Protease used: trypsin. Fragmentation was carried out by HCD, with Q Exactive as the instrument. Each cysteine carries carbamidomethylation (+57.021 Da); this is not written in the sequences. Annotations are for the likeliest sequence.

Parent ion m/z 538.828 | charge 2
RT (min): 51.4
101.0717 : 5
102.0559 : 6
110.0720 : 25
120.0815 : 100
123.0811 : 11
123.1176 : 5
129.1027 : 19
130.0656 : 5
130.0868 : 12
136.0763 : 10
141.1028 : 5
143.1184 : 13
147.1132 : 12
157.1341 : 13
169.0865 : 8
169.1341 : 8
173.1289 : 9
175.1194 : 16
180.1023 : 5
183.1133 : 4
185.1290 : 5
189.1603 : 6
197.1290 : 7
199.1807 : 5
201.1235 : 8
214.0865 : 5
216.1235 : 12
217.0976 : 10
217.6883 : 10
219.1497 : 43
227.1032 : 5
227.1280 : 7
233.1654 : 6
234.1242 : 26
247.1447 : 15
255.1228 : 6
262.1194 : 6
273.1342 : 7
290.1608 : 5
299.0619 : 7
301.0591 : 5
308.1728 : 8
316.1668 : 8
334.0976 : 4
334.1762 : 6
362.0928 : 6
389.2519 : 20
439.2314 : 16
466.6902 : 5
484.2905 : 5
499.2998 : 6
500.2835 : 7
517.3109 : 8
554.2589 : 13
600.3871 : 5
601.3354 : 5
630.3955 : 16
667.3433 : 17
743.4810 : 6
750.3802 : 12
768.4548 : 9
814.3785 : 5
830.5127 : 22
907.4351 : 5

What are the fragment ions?
y1 = 147.1132 | y2 = 389.2519 | y3 = 517.3109 | y4 = 630.3955 | y5 = 743.4810 | y6 = 830.5127 | b2 = 247.1447 | b3 = 334.1762 | y1-H2O = 129.1027 | y1-NH3 = 130.0868 | y3-H2O = 499.2998 | y3-NH3 = 500.2835 | b3-H2O = 316.1668 | a2 = 219.1497 | LQK[+114.0429] internal = 484.2905 | Q immonium = 101.0717 | F immonium = 120.0815

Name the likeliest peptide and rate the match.
VFSLLQK[+114.0429]K (confidence 99%)

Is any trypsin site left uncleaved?
Zero.

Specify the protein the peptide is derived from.
HEAT repeat-containing protein 1 (HEATR1, Q9H583), residues 729 to 736.

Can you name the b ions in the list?
b2 and b3.

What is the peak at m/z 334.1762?
Peak m/z 334.1762 -> b3: the first 3 residues (VFS), charge 1+.